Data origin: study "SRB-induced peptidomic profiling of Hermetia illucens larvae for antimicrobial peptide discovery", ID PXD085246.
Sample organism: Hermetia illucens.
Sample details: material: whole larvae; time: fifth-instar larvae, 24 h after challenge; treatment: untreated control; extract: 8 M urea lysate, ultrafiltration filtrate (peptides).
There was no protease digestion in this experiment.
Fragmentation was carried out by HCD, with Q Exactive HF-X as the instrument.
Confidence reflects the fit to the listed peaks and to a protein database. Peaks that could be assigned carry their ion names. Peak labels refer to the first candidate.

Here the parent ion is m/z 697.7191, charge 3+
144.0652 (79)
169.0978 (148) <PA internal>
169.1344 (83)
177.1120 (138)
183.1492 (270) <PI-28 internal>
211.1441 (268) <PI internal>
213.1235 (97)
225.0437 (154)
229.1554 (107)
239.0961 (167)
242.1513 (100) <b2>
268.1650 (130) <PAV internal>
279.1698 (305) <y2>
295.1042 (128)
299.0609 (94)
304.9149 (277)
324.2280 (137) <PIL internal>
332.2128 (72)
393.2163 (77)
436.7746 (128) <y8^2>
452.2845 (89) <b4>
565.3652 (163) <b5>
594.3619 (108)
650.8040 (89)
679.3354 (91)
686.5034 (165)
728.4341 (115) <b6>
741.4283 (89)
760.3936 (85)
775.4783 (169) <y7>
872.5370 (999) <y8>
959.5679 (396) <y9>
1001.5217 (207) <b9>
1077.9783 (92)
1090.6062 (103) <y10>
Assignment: [+42.0106]-AKPILYGSEMSPAVRAVFL
Match probability: 99%
Close rivals: none in contention
Monoisotopic mass: 2090.1234 Da
Mass error: +5.8 ppm
Share of listed intensity explained: 63%
Bonds covered: 9 of 18
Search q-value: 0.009
Precursor neutral mass: 2090.135 Da
Order not fixed by the main ion series: A1-K2, P3-I4, G7-E9, A13-V17, F18-L19